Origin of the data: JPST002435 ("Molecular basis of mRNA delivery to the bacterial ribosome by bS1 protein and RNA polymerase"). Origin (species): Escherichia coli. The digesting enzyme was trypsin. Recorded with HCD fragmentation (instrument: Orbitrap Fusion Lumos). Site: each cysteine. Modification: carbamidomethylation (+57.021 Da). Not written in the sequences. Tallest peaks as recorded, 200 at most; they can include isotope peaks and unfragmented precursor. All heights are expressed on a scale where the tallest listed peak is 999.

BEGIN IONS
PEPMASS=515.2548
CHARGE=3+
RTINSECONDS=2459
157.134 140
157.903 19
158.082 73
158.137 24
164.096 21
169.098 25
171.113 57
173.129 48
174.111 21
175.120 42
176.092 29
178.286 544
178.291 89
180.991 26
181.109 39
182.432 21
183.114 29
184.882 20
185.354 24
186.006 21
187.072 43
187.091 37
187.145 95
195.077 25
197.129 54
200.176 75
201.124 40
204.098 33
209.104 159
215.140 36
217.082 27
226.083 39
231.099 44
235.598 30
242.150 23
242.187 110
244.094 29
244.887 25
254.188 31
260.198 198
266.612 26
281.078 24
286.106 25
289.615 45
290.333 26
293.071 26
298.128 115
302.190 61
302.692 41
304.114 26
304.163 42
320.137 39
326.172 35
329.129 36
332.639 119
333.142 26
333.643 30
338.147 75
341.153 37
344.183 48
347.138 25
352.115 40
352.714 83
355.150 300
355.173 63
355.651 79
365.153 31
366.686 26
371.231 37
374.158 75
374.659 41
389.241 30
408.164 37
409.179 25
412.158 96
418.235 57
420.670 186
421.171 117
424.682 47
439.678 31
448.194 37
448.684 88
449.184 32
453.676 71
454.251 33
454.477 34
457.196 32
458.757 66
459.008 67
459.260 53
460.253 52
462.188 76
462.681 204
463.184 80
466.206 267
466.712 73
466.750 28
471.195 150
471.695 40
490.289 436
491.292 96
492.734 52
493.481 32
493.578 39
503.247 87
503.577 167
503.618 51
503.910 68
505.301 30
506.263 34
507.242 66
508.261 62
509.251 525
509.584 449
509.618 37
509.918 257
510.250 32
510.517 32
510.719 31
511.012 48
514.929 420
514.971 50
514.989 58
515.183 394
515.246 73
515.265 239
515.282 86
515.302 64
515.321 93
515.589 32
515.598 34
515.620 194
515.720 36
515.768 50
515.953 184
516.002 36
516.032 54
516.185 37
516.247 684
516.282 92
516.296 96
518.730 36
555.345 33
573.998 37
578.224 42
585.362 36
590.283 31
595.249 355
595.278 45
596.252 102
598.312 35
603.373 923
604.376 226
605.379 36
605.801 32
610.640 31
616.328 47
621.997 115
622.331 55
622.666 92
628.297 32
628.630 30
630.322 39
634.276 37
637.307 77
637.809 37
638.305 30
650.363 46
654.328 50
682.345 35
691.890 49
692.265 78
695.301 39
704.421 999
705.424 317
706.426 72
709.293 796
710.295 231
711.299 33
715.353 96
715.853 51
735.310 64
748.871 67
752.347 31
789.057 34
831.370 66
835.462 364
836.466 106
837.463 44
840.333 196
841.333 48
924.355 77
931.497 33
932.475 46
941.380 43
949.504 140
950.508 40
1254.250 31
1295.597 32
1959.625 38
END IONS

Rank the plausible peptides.
HAEQENMTLTELK
Match confidence: confident

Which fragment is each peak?
260.198 (y2); 389.241 (y3); 490.289 (y4); 603.373 (y5); 302.190 (y5^2+); 704.421 (y6); 352.714 (y6^2+); 835.462 (y7); 418.235 (y7^2+); 949.504 (y8); 209.104 (b2); 338.147 (b3); 466.206 (b4); 595.249 (b5); 298.128 (b5^2+); 709.293 (b6); 355.150 (b6^2+); 840.333 (b7); 420.670 (b7^2+); 941.380 (b8); 471.195 (b8^2+); 242.187 (y2-H2O); 371.231 (y3-H2O); 585.362 (y5-H2O); 931.497 (y8-H2O); 932.475 (y8-NH3); 320.137 (b3-H2O); 448.194 (b4-H2O); 578.224 (b5-NH3); 289.615 (b5-NH3^2+); 692.265 (b6-NH3); 412.158 (b7-NH3^2+); 924.355 (b8-NH3); 462.188 (b8-H2O^2+); 462.681 (b8-NH3^2+); 518.730 (b9-H2O^2+); 181.109 (a2); 509.251 (precursor-H2O^3+); 187.145 (internal TL-CO); 197.129 (internal TL-H2O); 215.140 (internal TL); 226.083 (internal EN-H2O); 231.099 (internal TE); 244.094 (internal EN); 326.172 (internal LTE-H2O); 329.129 (internal NMT-H2O); 344.183 (internal LTE); 347.138 (internal NMT); 302.692 (y5^2+ 13C); 355.651 (b6^2+ 13C); 421.171 (b7^2+ 13C); 463.184 (b8-NH3^2+ 13C); 471.695 (b8^2+ 13C); 491.292 (y4 13C); 509.584 (precursor-H2O^3+ 13C); 509.918 (precursor-H2O^3+ 13C2); 510.250 (precursor-H2O^3+ 13C3); 596.252 (b5 13C); 604.376 (y5 13C); 605.379 (y5 13C2); 705.424 (y6 13C); 706.426 (y6 13C2); 710.295 (b6 13C); 711.299 (b6 13C2); 836.466 (y7 13C); 837.463 (y7 13C2); 841.333 (b7 13C); 950.508 (y8 13C)